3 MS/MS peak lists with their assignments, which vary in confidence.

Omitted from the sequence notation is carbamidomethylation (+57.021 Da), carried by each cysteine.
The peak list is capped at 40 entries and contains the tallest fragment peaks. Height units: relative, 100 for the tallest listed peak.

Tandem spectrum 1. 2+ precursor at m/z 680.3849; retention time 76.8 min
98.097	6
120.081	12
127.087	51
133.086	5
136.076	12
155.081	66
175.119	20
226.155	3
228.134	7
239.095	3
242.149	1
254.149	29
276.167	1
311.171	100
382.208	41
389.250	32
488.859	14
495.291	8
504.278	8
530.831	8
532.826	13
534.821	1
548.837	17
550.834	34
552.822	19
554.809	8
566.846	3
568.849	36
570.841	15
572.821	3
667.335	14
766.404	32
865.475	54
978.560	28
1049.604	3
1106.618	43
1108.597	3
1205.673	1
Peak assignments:
mz,ion
175.119,y1+ +R
276.167,y2+ +T
389.250,y3+ +I
504.278,y4+ +D
667.335,y5+ +Y
766.404,y6+ +V
865.475,y7+ +V
978.560,y8+ +L
1049.604,y9+ +A
1106.618,y10+ +G
1205.673,y11+ +V
155.081,b2+ +(+26.02)-GA
254.149,b3+ +V
311.171,b4+ +G
382.208,b5+ +A
495.291,b6+ +L
127.087,a2+
226.155,a3+
228.134,int AVG
242.149,int GAL
136.076,imm(Y)
Candidate: (+26.02)-GAVGALVVYDITR
Reliability: 90%
Mass error: -0.4 ppm

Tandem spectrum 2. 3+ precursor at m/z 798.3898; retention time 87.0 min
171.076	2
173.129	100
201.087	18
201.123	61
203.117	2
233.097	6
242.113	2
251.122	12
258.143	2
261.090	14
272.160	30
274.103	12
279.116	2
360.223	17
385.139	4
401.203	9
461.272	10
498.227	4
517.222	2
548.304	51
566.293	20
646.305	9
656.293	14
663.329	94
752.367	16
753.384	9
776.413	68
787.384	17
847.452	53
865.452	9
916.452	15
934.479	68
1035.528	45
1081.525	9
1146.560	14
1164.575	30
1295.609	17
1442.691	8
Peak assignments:
mz,ion
360.223,y3+ +NVK
461.272,y4+ +T
548.304,y5+ +S
663.329,y6+ +D
776.413,y7+ +L
847.452,y8+ +A
934.479,y9+ +S
1035.528,y10+ +T
1164.575,y11+ +E
646.305,y6-NH3+
1146.560,y11-H2O+
201.087,int AE
272.160,int SAL
401.203,int TEGL
Candidate: ALAETEGLFFM(+15.99)ETSALDSTNVK as its M+3 isotope
Reliability: 90%

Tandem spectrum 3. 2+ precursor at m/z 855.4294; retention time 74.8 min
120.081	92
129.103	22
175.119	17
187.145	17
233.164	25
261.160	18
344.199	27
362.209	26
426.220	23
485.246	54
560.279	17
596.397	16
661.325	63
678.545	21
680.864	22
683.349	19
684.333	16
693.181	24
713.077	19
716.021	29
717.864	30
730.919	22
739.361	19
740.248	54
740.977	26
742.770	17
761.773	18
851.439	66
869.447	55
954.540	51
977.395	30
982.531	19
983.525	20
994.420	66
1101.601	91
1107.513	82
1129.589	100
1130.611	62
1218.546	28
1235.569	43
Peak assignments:
mz,ion
175.119,y1+ +R
560.279,y5+
661.325,y6+ +T
994.420,y8+ +W(+31.99)D
1107.513,y9+ +I
1235.569,y10+ +Q
261.160,b2+ +IF
362.209,b3+ +T
977.395,y8-NH3+
1218.546,y10-NH3+
344.199,b3-H2O+
233.164,a2+
120.081,imm(F)
Candidate: IFTLQIW(+31.99)DTAGQER
Reliability: 45%
Also possible: LFTLQIW(+31.99)DTAGQER (45%)
The sequence fits with Ile and with Leu.

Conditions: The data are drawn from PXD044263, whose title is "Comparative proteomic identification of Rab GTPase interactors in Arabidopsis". The sample originates from Arabidopsis thaliana. The study sought candidate interactors of post-Golgi Rab GTPases in Arabidopsis roots. GFP-tagged RAB-A5c, RAB-A2a and RAB-G3f were pulled down with anti-GFP beads from crosslinked microsomes, with untagged wild-type Col-0 plants as control, about three replicates per line. Interactor lists were ranked by comparing the proteomes. Experimental condition: strain: Col-0; material: roots; treatment: naphthyl acetic acid; dose: 5 µM; time: 3 days after treatment (17 days growth); medium: 0.3x Murashige and Skoog, 1% sucrose, liquid; extract: anti-GFP co-immunoprecipitation of crosslinked microsomes. Protease used: trypsin. Acquisition instrument: Q Exactive.